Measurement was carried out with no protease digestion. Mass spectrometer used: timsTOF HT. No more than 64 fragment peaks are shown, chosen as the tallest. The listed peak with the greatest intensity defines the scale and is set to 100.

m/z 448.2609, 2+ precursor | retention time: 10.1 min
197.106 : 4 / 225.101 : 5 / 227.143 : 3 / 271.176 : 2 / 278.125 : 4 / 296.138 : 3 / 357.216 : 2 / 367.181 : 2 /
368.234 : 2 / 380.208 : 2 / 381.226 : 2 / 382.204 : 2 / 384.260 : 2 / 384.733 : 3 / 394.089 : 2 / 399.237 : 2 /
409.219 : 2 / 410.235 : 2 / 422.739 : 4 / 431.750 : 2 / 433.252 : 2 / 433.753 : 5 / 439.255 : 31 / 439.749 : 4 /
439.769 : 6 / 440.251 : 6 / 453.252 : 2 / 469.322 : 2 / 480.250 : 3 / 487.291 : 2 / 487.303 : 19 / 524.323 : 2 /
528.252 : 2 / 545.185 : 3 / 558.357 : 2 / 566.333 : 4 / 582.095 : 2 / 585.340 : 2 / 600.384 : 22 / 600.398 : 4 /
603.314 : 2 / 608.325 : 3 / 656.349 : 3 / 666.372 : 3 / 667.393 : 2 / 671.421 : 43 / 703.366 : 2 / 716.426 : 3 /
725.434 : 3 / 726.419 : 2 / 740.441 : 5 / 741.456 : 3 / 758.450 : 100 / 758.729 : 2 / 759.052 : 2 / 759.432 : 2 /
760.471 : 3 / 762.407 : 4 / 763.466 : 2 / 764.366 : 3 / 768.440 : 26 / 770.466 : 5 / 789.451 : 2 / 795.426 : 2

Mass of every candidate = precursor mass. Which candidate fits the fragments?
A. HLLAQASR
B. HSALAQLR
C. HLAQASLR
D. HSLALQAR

Option B. b and y ion matches: 1 for A, 9 for B, 2 for C and 5 for D.

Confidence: 99%
Ion assignments: 758.450 -> y7, 671.421 -> y6, 439.255 -> precursor-H2O(2+), 600.384 -> y5, 487.303 -> y4, 225.101 -> b2, 740.441 -> y7-H2O, 278.125 -> b3-H2O, 439.749 -> precursor-NH3(2+), 197.106 -> a2, 480.250 -> b5, 608.325 -> b6, 296.138 -> b3, 409.219 -> b4, 381.226 -> a4, 271.176 -> y2-NH3, 399.237 -> y3-NH3